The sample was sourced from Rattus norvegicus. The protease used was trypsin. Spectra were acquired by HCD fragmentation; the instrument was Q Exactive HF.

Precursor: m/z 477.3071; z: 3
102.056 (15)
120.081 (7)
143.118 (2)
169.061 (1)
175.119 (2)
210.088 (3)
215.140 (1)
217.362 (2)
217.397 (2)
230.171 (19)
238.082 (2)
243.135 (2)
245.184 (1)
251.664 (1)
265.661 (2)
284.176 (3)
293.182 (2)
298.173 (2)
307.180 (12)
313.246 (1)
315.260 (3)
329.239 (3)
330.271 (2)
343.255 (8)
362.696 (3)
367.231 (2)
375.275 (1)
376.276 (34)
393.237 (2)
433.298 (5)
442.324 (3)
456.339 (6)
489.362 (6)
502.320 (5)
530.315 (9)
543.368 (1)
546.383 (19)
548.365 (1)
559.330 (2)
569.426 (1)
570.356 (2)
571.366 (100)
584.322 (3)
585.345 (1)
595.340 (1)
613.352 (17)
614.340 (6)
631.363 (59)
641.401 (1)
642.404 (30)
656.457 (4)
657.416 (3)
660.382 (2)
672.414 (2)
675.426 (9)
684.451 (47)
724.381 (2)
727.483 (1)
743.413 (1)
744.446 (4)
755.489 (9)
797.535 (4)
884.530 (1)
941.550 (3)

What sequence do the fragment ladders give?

With a charge of 3+, the precursor at m/z 477.3071 amounts to 1428.899 Da as a neutral molecule.

y series (read from the C-terminus; start 19.018, water plus a proton):
y1 376.276: +357.258 = K(+229.16)
y2 489.362: +113.086 = L/I
y3 546.383: +57.021 = G
y4 675.426: +129.043 = E
Delta mass, final y ion to intact peptide (MH+): 754.48 = an open gap

b ladder from the N-terminus, baseline proton = 1.007:
b1 329.239: +328.232 = V with the terminal +229.16
b2 442.324: +113.085 = L/I
b3 571.366: +129.042 = maybe E
b4 642.404: +71.038 = A
b5 755.489: +113.085 = L/I
b6 884.530: +129.041 = E
b7 941.550: +57.020 = G
From the last b ion up to MH+ less water: 470.35 = possibly K(+229.16) + L/I (order not shown)

Together the steps give [TMT6plex]-VL<gap 129.042>ALEGLK[TMT6plex], with each open stretch written as its mass. Read L as L or I.

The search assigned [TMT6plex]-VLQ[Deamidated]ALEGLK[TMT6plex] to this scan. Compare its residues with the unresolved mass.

The gap of 129.042 is Q[Deamidated], calculated 129.043.
Whole peptide: calculated 1428.896 Da, measured 1428.899.

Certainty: 0.99
Interpreted peaks: [(102.056, "Imm-E"), (215.140, "LQ[Deamidated]-CO internal"), (230.171, "tag ion"), (243.135, "LQ[Deamidated] internal"), (245.184, "y2 2+"), (329.239, "b1"), (376.276, "y1"), (442.324, "b2"), (489.362, "y2"), (543.368, "a3"), (546.383, "y3"), (571.366, "b3"), (642.404, "b4"), (657.416, "y4-H2O"), (675.426, "y4"), (755.489, "b5"), (884.530, "b6"), (941.550, "b7")]